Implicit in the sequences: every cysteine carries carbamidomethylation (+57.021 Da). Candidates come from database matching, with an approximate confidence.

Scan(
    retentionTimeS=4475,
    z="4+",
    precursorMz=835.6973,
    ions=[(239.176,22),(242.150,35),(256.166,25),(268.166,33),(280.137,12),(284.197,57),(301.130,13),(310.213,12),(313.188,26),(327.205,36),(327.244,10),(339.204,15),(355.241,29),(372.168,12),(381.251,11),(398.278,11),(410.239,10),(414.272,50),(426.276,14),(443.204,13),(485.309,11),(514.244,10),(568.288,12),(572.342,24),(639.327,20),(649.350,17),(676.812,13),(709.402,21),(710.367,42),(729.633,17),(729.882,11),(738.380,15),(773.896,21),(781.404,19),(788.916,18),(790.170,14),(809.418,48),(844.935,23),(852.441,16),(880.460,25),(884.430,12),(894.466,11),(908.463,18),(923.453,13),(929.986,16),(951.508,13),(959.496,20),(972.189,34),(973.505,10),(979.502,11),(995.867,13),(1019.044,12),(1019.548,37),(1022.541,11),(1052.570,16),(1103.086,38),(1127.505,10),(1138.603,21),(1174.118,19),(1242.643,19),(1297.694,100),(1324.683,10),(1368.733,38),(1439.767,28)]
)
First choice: LAVAAPVAYHAAPAPVTYHAAPAAVSYHSAPVAK (almost certain)
Mods: none | Formula: C156H235N41O41 | Calculated monoisotopic mass: 3338.7564 Da | Precursor error: +1.1 ppm | Explained intensity: 60% | Neutral mass: 3338.760 Da | Residues the ladder does not order: L1-A2, P6-Y9, P13-A14, P15-Y18, P22-V25, S26-Y27, P31-K34
Annotation: int. AVA at 242.15, int. APV at 268.17, b3 at 284.20, int. YH at 301.13, int. AVAA at 313.19, int. VAAP at 339.20, b4 at 355.24, int. AYH at 372.17, a5 at 398.28, y4 at 414.27, b5 at 426.28, int. AYHA at 443.20, y5 at 485.31, int. PVAYH at 568.29, y6 at 572.34, int. PVAYHA at 639.33, y13++ at 649.35, y7 at 709.40, y16++ at 788.92, y9 at 959.50, y29+++ at 972.19, y30+++ at 995.87, y20++ at 1019.04, y31+++ at 1019.55, y32+++ at 1052.57, y22++ at 1103.09, y23++ at 1138.60, y24++ at 1174.12, y25++ at 1242.64, y13 at 1297.69, y14 at 1368.73, y15 at 1439.77

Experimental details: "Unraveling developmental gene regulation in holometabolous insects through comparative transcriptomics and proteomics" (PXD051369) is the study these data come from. The sample derives from Bombyx mori. Sample details: material: whole animal; time: pupa, day 3 post-pupation; stage: pupa. Peptides were generated by digestion with trypsin. Data were collected with HCD fragmentation on Orbitrap Exploris 480.